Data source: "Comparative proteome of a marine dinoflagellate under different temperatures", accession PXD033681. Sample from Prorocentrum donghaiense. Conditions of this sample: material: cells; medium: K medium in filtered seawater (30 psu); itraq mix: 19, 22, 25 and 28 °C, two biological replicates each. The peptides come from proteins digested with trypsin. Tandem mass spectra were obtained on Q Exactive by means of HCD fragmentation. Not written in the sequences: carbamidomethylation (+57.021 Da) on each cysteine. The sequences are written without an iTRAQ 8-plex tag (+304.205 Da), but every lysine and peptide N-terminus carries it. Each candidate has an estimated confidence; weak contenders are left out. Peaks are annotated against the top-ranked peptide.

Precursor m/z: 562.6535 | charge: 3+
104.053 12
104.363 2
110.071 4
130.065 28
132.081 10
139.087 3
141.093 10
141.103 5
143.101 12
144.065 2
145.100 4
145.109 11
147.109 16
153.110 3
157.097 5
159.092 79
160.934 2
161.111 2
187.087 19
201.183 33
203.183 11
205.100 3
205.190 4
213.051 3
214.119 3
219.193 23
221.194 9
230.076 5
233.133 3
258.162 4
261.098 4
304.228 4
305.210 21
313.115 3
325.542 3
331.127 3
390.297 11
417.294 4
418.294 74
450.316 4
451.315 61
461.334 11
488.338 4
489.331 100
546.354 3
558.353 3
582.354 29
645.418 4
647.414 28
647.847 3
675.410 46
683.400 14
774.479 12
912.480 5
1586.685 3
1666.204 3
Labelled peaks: y1 at 451.315, y2 at 582.354, y3 at 683.400, y5 at 912.480, b1 at 418.294, b2 at 489.331, b3 at 675.410, b4 at 774.479, a1 at 390.297, a2 at 461.334, a3 at 647.414, internal VN at 214.119, internal ND at 230.076, immonium M at 104.053, immonium W at 159.092, whole tag at 305.210
Candidate sequences:
1. LAWVNDTMK (confidence 99%)
Modifications: only the fixed ones
Theoretical neutral mass: 1684.9432 Da
Intensity explained: 65%
Backbone bonds with an ion: 7 of 8
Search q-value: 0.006
Protein match: Succinate dehydrogenase [ubiquinone] iron-sulfur subunit, mitochondrial (PCOR1329_LOCUS48411, A0ABN9UGU4)
Position in protein: 232-240